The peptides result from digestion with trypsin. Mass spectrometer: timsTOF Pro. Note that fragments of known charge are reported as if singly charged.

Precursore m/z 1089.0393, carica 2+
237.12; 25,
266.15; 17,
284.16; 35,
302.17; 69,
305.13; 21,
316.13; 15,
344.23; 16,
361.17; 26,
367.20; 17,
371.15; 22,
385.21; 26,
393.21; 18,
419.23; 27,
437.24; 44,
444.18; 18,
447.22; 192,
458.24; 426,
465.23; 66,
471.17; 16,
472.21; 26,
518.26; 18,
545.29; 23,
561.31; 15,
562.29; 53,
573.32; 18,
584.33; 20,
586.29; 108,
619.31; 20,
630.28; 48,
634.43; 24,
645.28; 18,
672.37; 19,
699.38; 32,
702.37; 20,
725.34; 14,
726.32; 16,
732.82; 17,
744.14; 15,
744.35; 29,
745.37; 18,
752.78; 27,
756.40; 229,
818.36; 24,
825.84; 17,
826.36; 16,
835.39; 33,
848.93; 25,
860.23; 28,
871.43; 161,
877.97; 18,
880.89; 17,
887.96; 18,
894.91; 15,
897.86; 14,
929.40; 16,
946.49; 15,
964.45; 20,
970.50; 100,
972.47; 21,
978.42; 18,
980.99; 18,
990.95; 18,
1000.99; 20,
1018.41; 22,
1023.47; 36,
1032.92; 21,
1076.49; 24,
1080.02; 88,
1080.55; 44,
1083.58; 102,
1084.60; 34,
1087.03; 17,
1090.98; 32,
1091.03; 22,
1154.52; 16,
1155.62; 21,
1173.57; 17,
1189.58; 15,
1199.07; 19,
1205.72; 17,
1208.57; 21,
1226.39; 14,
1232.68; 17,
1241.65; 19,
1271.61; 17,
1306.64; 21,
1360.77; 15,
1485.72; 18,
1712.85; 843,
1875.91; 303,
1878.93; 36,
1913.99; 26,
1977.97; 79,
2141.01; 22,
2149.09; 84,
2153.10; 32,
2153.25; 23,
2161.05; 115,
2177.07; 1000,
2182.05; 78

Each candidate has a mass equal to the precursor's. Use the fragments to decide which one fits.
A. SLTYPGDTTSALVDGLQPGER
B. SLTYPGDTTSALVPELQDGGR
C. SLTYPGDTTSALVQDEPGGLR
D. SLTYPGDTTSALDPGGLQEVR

Answer: A

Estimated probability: 0.99
Peak labels: 284.16 = b3-H2O | 302.17 = b3 | 361.17 = TTSA internal | 385.21 = LVDG internal | 437.24 = a4 | 447.22 = b4-H2O | 458.24 = y4 | 465.23 = b4 | 472.21 = PGDTT internal | 562.29 = b5 | 586.29 = y5 | 619.31 = b6 | 699.38 = y6 | 756.40 = y7 | 835.39 = b8 | 871.43 = y8 | 970.50 = y9 | 1023.47 = b10 | 1076.49 = b11-H2O | 1083.58 = y10 | 1189.58 = b12-H2O | 1241.65 = y12 | 1306.64 = b13 | 1712.85 = y17 | 1875.91 = y18 | 2177.07 = precursor